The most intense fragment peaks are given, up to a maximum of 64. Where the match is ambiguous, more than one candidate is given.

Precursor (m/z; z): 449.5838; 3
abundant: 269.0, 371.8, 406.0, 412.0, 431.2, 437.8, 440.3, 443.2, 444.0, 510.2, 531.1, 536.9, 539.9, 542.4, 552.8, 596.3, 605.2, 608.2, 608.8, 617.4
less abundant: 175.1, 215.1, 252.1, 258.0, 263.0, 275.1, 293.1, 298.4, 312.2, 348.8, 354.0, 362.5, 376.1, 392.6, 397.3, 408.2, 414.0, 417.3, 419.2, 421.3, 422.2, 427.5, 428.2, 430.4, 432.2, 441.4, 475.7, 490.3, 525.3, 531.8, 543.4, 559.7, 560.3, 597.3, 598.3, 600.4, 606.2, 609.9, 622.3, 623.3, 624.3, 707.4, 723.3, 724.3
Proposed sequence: MHQLLQALHQK - 0.99
Formula: C59H99N19O15S
Error: +0.5 ppm
Explained intensity: 31%
Backbone bonds with an ion: 8 of 10
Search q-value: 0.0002
Neutral mass: 1345.730 Da
Order not shown by the fragments: L8-H9, Q10-K11
Interpreted peaks: y2-NH3 = 258.0; b2 = 269.0; y2 = 275.1; b5++ = 312.2; b6++ = 376.1; y10+++ = 406.0; b7++ or y3 = 412.0; y7++ = 419.2; y8++ = 475.7; b4 = 510.2; y4 = 525.3; b9++ = 536.9; y9++ = 539.9; y5 = 596.3; y5 isotope = 597.3; y10++ = 608.2; b5 = 623.3; b5 isotope = 624.3; y6 = 724.3

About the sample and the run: Experimental condition: run type: standard; material: synthetic tryptic peptide pool. How were the spectra acquired? On Orbitrap Fusion ETD, using CID. Low-resolution MS/MS; allow 0.5 m/z on fragment masses. Source: synthetic peptides.